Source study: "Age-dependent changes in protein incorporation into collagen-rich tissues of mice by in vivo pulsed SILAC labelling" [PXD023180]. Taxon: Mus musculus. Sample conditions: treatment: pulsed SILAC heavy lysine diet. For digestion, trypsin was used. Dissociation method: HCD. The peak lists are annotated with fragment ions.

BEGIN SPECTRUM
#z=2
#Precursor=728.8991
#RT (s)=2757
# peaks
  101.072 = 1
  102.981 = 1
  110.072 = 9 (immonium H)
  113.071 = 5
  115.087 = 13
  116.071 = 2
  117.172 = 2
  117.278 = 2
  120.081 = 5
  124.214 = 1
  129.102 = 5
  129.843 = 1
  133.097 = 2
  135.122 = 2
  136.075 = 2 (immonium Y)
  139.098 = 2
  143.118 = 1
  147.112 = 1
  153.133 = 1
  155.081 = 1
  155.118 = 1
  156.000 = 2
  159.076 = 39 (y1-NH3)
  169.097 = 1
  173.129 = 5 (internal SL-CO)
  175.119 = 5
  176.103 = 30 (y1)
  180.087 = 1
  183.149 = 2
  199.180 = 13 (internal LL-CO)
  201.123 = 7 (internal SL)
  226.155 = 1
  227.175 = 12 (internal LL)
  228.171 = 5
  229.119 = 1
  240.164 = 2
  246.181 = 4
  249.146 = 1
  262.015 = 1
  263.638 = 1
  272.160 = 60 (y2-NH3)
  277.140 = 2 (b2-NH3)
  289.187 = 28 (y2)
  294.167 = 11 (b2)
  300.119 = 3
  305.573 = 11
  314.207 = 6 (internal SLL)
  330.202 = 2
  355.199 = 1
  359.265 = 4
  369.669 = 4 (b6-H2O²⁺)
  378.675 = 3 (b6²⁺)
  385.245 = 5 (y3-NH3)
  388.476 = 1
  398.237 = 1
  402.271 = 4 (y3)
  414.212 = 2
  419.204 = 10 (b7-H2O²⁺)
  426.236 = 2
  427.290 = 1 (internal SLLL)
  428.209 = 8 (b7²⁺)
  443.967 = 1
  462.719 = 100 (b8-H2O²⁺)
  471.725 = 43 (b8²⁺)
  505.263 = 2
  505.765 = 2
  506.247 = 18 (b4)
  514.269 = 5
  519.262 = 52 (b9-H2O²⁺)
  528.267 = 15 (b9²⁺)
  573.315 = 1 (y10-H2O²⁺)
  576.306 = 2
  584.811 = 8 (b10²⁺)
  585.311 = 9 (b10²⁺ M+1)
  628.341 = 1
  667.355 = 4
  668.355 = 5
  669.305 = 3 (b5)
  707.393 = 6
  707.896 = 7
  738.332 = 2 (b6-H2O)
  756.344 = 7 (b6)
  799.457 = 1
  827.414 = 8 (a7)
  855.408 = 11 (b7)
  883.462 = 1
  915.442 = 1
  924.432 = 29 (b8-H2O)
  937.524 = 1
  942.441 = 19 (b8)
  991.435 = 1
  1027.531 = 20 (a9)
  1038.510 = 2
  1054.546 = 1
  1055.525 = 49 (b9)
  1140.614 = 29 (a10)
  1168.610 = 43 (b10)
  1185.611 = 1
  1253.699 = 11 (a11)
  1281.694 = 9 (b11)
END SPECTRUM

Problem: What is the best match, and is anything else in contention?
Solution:
1) RHPDYSVSLLLR(cit)	90%

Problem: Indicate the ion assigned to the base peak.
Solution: m/z 462.719 is assigned as b8-H2O²⁺, that is, the first 8 residues (RHPDYSVS), charge 2+ after loss of water.

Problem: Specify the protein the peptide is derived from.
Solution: Albumin (Alb, P07724), residues 361 to 372.

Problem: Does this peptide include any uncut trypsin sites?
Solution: Missed cleavages: 1; C-terminal to R1.